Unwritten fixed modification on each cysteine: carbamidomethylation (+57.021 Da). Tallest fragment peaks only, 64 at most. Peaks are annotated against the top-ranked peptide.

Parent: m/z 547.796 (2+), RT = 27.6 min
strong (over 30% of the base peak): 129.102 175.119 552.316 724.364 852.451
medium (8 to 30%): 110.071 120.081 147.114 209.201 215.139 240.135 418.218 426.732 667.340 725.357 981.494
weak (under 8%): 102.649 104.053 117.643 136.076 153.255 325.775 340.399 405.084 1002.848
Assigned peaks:
- y1, 175.119
- y4, 552.316
- y5, 667.340
- y6, 724.364
- y7, 852.451
- y7++, 426.732
- y8, 981.494
- y7-NH3++, 418.218
- a2, 215.139
- immonium Y, 136.076
Candidate sequences:
- LEKGDYTIR (confidence 0.99)
PTMs: none; Monoisotopic mass: 1093.5768 Da; Explained intensity: 54%; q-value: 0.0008; From protein: Tripeptidyl-peptidase 2 (TPP2, P29144); Residues: 881-889; Neutral mass: 1093.577 Da; Order taken from the database: Y6-I8

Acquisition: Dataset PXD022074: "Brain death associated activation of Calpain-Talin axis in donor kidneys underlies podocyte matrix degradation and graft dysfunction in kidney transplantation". The sample material stems from Homo sapiens. Sample conditions: run type: fraction series; material: kidney cortex biopsy, pooled; fraction: gel slice 06. The protease here was trypsin. Measured on Q Exactive HF.